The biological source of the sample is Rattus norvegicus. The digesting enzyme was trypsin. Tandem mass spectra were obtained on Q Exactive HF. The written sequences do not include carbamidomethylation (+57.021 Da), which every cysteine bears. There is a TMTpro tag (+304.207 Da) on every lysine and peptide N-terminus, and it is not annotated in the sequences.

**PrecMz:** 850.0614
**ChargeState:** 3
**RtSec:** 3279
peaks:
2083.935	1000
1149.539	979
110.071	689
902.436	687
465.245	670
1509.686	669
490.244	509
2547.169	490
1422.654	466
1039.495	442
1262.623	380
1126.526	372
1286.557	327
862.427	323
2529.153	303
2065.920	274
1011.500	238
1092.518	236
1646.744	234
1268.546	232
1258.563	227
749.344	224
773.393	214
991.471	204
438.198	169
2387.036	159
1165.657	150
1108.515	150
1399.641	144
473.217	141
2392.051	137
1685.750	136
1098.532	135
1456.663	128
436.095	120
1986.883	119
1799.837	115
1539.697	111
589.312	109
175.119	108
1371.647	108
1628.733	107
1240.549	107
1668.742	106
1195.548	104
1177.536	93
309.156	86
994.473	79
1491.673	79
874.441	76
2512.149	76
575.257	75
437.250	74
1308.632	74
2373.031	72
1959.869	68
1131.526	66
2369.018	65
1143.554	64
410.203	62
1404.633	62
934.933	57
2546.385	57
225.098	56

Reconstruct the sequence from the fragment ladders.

For precursor m/z 850.0614 and charge 3+: neutral mass 2547.162 Da.

Stepping through the y ions from the C-terminus, beginning from water plus a proton (19.018):
y1 175.119: +156.101 = R
y ion 490.244: +315.125 = a gap that fits E + W (order open)
y ion 589.312: +99.068 = V
y ion 749.344: +160.032 = C(+57.02)
y ion 862.427: +113.083 = L/I
y ion 991.471: +129.044 = E
y ion 1092.518: +101.047 = T
y ion 1149.539: +57.021 = G
y ion 1262.623: +113.084 = L/I
y ion 1422.654: +160.031 = C(+57.02)
y ion 1509.686: +87.032 = S
y ion 1646.744: +137.058 = H
y ion 1986.883: +340.139 = a stretch of undetermined residues
y ion 2083.935: +97.052 = P
Step from the final y ion to the whole peptide (MH+): 464.23 = C(+57.02) with the terminal +304.21

Beginning at a proton (1.007), read the b ions from the N-terminus:
b1 465.245: +464.238 = C(+57.02) with the terminal +304.21
b ion 773.393: +308.148 = a stretch of undetermined residues
b ion 902.436: +129.043 = E
b ion 1039.495: +137.059 = H
b ion 1126.526: +87.031 = S
b ion 1286.557: +160.031 = C(+57.02)
b ion 1399.641: +113.084 = L/I
b ion 1456.663: +57.022 = G
b ion 1799.837: +343.174 = a stretch of undetermined residues
b ion 1959.869: +160.032 = C(+57.02)

Between the cleavages of b 773.393 and y 1986.883, by the precursor mass: 211.10 = a gap that fits N + P (order open)

Combined: CP{211.10}EHSCLGTELCV{315.125}R. These steps give only the mass of each gap. Any L could be I.

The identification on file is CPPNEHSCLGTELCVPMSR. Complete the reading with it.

211.10: PN, 211.096 by calculation
315.125: PMS, 315.125 by calculation
The peptide's calculated mass is 2547.166 Da.

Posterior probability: 99%
What each peak is: 2083.94 = y18, 1149.54 = y10, 110.07 = immonium H, 902.44 = b5, 465.25 = b1, 1509.69 = y13, 490.24 = y4, 1422.65 = y12, 1039.50 = b6, 1262.62 = y11, 1126.53 = b7, 1286.56 = b8, 862.43 = y7, 2065.92 = y18-H2O, 1011.50 = a6, 1092.52 = y9, 1646.74 = y14, 1268.55 = b8-H2O, 1258.56 = a8, 749.34 = y6, 773.39 = b4, 991.47 = y8, 438.20 = internal-PPNE, 1108.52 = b7-H2O, 1399.64 = b9, 473.22 = y4-NH3, 1098.53 = a7, 1456.66 = b10, 1986.88 = y17, 1799.84 = b13, 1539.70 = b11-H2O, 589.31 = y5, 175.12 = y1, 1371.65 = a9, 1628.73 = y14-H2O, 1668.74 = b12-H2O, 309.16 = internal-PPN, 1491.67 = y13-H2O, 874.44 = a5, 575.26 = internal-PPNEH, 437.25 = a1, 1959.87 = b14, 1131.53 = y10-H2O, 1404.63 = y12-H2O, 225.10 = internal-HS